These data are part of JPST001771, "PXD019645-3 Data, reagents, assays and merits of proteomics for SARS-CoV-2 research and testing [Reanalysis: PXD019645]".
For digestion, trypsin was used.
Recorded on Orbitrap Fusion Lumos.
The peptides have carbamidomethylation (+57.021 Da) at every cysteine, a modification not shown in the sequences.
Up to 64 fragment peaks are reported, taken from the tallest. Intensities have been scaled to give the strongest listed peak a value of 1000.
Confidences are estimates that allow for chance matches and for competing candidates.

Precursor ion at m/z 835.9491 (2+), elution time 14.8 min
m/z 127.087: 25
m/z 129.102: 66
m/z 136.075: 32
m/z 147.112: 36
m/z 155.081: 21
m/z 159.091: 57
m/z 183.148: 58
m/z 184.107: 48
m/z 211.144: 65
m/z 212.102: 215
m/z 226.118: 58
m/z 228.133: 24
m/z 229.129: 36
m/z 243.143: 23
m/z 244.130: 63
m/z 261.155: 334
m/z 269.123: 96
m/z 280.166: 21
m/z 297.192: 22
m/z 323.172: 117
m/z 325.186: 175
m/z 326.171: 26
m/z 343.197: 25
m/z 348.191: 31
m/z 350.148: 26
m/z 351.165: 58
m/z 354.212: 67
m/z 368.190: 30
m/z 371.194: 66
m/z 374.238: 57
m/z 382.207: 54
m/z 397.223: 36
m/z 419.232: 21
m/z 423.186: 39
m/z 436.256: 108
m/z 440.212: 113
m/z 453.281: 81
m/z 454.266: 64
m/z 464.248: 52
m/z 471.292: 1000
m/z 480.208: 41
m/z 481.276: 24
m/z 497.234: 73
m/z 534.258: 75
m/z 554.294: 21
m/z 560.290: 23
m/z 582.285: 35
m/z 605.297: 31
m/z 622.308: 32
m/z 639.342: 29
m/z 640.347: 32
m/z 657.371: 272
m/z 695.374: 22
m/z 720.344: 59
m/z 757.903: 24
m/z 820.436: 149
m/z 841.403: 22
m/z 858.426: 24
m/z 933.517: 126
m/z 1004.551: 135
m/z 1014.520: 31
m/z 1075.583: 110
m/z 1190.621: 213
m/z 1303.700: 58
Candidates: {"VGPNLDAALYWPINK": "high, 99%"}
Mods: none
Cleavages seen: 12 of 14
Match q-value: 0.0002
Precursor neutral mass: 1669.884 Da
Order not shown by the fragments: V1-G2, P3-N4
Marked peaks: 147.11 y1; 261.16 y2; 374.24 y3; 471.29 y4; 657.37 y5; 820.44 y6; 933.52 y7; 1004.55 y8; 1075.58 y9; 1190.62 y10; 1303.70 y11; 757.90 y13++; 368.19 b4; 481.28 b5; 1014.52 b10; 243.14 y2-H2O; 244.13 y2-NH3; 453.28 y4-H2O; 454.27 y4-NH3; 640.35 y5-NH3; 351.17 b4-NH3; 464.25 b5-NH3; 129.10 a2; 127.09 internal GP-CO; 155.08 internal GP; 183.15 internal PI-CO; 184.11 internal PN-CO; 211.14 internal PI; 212.10 internal PN; 228.13 internal NL; 269.12 internal GPN; 325.19 internal PNL; 348.19 internal ALY; 350.15 internal YW; 371.19 internal LDAA; 382.21 internal GPNL; 397.22 internal WPI; 440.21 internal PNLD; 560.29 internal LYWP; 582.29 internal PNLDAA; 136.08 imm. Y; 159.09 imm. W